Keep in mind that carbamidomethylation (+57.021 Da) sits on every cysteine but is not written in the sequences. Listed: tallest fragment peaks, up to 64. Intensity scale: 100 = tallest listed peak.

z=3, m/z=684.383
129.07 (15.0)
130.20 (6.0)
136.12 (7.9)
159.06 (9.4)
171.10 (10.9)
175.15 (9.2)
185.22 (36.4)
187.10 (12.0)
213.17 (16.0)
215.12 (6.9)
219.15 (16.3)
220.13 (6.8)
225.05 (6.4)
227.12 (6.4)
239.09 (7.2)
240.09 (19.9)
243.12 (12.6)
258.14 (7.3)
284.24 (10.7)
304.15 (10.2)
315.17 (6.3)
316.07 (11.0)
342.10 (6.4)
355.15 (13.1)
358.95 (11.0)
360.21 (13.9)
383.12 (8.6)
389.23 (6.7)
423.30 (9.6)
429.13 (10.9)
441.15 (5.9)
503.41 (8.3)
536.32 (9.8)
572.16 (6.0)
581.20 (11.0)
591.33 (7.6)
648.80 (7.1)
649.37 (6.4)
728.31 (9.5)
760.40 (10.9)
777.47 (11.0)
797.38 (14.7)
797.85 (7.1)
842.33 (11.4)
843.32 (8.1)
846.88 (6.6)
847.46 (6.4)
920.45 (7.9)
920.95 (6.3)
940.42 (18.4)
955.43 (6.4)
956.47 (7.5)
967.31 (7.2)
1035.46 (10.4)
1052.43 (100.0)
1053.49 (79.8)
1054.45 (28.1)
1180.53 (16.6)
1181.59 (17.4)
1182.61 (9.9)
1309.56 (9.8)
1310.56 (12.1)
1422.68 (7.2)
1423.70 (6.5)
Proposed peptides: {"LVFVGLLEKPINFNYER": "99%"}
Explained intensity: 49% | Cleavages seen: 13 of 16 | From protein: Sulfatase-modifying factor enzyme domain-containing protein (Tery_0090, Q11A78) | Organism: Trichodesmium erythraeum | Precursor neutral mass: 2050.127 Da | Residues the ladder does not order: L1-V2, G5-L6, N14-Y15
Assigned peaks: 175.15 y1+ | 304.15 y2+ | 581.20 y4+ | 728.31 y5+ | 842.33 y6+ | 955.43 y7+ | 1052.43 y8+ | 1180.53 y9+ | 1309.56 y10+ | 1422.68 y11+ | 797.38 y13++ | 846.88 y14++ | 920.45 y15++ | 213.17 b2+ | 360.21 b3+ | 315.17 b6++ | 1035.46 y8-NH3+ | 342.10 b3-H2O+ | 441.15 b4-H2O+ | 185.22 a2+ | 136.12 imm. Y | 1053.49 y8+ M+1 | 1423.70 y11+ M+1

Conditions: The sample is from Trichodesmium erythraeum IMS101. Sample details: strain: IMS101. Peptides were generated by digestion with trypsin. Instrument: Orbitrap Fusion. Expect fragment mass errors of up to 0.5 m/z.